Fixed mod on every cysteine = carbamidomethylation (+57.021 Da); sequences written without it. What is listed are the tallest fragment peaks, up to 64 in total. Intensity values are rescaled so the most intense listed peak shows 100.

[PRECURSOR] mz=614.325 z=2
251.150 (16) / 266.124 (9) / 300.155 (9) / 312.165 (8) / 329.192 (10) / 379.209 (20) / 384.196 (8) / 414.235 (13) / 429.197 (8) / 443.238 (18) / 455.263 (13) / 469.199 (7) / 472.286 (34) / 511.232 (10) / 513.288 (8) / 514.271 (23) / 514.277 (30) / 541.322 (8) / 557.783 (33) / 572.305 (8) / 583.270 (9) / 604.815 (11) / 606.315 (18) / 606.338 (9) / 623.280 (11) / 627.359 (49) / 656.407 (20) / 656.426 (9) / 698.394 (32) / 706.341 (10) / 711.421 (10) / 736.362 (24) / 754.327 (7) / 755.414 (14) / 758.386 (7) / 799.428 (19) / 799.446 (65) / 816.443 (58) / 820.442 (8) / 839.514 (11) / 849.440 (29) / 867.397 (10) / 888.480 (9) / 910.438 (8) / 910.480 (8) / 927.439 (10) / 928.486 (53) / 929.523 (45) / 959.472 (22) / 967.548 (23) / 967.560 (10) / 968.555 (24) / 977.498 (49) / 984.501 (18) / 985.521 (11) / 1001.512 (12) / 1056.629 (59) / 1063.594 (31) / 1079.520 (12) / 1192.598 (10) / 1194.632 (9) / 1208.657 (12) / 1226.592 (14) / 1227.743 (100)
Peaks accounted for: 329.192 y(3) | 443.238 y(4) | 514.271 y(5) | 627.359 y(6) | 698.394 y(7) | 799.446 y(8) | 928.486 y(9) | 300.155 b(3) | 429.197 b(4) | 312.165 y(3)-17 | 910.480 y(9)-18 | 583.270 b(6)-18
First choice: ADIETALANGPR (prob. 0.99)
Modifications: none | Calculated mass: 1226.6255 Da | Bonds covered: 7 of 11 | Organism: Chryseobacterium nematophagum

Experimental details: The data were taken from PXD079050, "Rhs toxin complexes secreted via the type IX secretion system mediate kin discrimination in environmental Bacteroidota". The sample derives from Chryseobacterium nematophagum. Conditions of this sample: material: culture supernatant (secreted proteins); time: overnight culture; extract: TCA precipitation. Proteins were cut into peptides with trypsin. Data were collected on timsTOF HT.